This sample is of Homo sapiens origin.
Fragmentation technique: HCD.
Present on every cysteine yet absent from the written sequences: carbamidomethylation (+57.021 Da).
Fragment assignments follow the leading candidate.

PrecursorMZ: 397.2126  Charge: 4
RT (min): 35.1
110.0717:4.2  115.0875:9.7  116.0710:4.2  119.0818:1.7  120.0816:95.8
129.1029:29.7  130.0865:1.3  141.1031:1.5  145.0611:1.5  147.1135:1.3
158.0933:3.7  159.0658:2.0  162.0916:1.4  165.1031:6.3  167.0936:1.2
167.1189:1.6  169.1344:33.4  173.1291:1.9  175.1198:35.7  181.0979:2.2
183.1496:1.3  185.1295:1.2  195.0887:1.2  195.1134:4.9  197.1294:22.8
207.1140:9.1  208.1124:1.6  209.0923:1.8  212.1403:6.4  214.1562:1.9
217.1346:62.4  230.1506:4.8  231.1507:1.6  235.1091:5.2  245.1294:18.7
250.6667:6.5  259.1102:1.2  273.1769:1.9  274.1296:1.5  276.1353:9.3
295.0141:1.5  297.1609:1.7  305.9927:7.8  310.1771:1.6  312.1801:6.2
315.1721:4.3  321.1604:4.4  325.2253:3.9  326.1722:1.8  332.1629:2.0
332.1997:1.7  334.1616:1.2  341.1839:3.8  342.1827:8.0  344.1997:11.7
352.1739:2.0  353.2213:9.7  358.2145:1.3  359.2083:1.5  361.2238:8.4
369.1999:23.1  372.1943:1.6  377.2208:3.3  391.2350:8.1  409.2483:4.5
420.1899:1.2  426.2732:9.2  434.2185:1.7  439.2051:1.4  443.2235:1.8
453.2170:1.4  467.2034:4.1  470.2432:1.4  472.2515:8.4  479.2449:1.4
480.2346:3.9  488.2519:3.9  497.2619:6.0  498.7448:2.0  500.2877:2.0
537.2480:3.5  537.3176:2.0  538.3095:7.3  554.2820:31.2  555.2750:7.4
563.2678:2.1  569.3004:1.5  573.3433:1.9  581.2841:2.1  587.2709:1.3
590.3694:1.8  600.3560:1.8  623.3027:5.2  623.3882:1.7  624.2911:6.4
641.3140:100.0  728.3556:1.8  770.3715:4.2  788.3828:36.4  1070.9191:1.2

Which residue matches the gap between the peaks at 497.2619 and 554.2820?
The step is 57.0201; glycine (G) has residue mass 57.0215 and matches it.

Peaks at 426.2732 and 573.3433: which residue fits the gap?
It works out to 147.0701, which fits phenylalanine (F) (residue mass 147.0684).

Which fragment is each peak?
641.31 [y6] | 120.08 [imm. F] | 217.13 [int PF-28] | 788.38 [y7] | 175.12 [y1] | 169.13 [int PV-28] | 554.28 [y5] | 369.20 [y3] | 197.13 [int PV] | 245.13 [int PF] | 344.20 [int PVF] | 276.14 [int FQ] | 426.27 [b4] | 207.11 [int FS-28] | 624.29 [y6-17] | 212.14 [b2-18] | 312.18 [y2] | 497.26 [y4] | 235.11 [int FS] | 623.30 [y6-18] | 230.15 [b2] | 409.25 [b4-17] | 321.16 [y6^2] | 110.07 [imm. H] | 770.37 [y7-18] | 480.23 [y4-17] | 325.23 [int KPV] | 158.09 [y1-17] | 352.17 [y3-17] | 332.16 [int PFS] | 573.34 [b5] | 443.22 [y8^2] | 434.22 [y8-18^2] | 310.18 [b3-17] | 145.06 [int SG] | 195.09 [int GH] | 167.09 [int GH-28] | 420.19 [int FSGQ]

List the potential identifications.
* TKPVFQPFSGQGHR: 0.95